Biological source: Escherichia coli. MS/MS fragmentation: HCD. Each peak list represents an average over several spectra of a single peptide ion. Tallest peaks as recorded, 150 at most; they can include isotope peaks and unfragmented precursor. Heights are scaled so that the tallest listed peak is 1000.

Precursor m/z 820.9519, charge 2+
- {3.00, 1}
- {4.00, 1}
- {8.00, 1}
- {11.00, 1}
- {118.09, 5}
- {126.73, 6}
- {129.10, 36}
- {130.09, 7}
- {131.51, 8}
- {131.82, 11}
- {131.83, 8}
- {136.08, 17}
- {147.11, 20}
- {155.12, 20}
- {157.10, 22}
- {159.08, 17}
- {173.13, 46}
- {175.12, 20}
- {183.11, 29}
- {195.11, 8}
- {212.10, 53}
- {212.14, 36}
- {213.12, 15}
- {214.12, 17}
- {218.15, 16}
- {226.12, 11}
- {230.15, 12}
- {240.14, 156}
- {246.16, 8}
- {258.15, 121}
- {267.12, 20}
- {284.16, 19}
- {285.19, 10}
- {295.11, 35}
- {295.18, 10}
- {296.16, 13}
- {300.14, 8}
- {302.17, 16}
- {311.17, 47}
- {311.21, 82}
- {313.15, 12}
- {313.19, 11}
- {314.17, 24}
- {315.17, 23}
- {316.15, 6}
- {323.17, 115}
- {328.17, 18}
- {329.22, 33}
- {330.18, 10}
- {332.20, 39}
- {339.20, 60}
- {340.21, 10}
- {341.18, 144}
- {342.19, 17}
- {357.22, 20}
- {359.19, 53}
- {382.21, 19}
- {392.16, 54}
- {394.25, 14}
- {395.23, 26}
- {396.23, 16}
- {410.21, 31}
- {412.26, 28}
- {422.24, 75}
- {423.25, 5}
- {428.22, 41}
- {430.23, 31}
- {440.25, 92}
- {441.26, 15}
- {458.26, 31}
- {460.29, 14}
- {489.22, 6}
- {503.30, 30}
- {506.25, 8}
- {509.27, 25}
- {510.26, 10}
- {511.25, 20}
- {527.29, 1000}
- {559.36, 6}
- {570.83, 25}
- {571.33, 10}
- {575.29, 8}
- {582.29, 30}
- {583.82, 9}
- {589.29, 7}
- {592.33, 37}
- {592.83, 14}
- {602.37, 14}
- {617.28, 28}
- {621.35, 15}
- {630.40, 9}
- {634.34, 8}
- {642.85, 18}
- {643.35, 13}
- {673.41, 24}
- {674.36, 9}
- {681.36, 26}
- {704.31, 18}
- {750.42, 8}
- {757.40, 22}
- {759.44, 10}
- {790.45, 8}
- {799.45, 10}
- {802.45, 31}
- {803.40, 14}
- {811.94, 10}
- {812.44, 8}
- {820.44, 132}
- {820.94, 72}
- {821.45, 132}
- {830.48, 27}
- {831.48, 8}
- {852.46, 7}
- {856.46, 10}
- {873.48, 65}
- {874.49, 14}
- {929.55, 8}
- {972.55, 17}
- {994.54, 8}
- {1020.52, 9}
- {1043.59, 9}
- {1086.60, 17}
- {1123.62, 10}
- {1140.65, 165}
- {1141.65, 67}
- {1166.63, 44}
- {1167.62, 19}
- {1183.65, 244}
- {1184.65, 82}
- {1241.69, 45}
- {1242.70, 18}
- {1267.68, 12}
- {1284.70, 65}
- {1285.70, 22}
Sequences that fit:
1. VGTVTPNVAEAVK(carb)NAK | 0.99
Mods: carbamylation on K13 | Molecular formula: C70H121N21O24 | Monoisotopic mass: 1639.8893 Da | Matched intensity: 35% | Bond coverage: 14 of 15 | Protein: Large ribosomal subunit protein uL1 (rplA, P0A7L0) | Position in protein: 142-157 | Species: Escherichia coli | Order not shown by the fragments: V1-G2
Interpreted peaks: a(2) (129.10); y(1)-NH3 (130.09); y(1) (147.11); b(2) (157.10); y(2) (218.15); a(3) (230.15); b(3)-H2O (240.14); b(3) (258.15); int(TVT-H2O) (284.16); int(TVT) (302.17); int(PNV) (311.17); int(TPN) (313.15); y(3)-NH3 (315.17); a(4) (329.22); y(3) (332.20); b(4)-H2O (339.20); b(4)-H2O iso1 (340.21); b(4) (357.22); int(GTVT) (359.19); int(PNVA) (382.21); b(5)-H2O (440.25); b(5)-H2O iso1 (441.26); b(5) (458.26); y(4) (503.30); int(PNVAE) (511.25); int(PNVAEA) (582.29); y(11)-NH3²⁺ (583.82); y(11)²⁺ (592.33); y(11)²⁺ iso1 (592.83); y(5) (602.37); y(12)-NH3²⁺ (634.34); y(12)²⁺ (642.85); y(12)²⁺ iso1 (643.35); y(6) (673.41); b(8)-H2O (750.42); y(7) (802.45); y(8)-NH3 (856.46); y(8) (873.48); y(8) iso1 (874.49); y(9) (972.55); y(10) (1086.60); y(11)-NH3 (1166.63); y(11)-NH3 iso1 (1167.62); y(11) (1183.65); y(11) iso1 (1184.65); y(12)-NH3 (1267.68); y(12) (1284.70); y(12) iso1 (1285.70)